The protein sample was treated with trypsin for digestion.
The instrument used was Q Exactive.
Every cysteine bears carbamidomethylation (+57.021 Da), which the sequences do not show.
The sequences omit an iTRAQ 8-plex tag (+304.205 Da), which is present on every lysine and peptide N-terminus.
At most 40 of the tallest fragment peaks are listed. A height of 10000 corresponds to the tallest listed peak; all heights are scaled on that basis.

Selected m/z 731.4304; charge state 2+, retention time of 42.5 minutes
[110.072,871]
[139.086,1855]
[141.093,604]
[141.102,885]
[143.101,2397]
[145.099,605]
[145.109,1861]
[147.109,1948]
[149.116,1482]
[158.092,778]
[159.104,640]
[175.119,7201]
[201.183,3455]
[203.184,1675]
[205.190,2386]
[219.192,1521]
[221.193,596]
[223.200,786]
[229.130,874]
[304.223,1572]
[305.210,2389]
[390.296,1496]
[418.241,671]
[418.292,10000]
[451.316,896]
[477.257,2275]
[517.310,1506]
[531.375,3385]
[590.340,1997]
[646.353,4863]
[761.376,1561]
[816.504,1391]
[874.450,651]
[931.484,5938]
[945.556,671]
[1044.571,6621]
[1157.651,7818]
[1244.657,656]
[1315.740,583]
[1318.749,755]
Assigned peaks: nothing assigned
Shortlist: not identified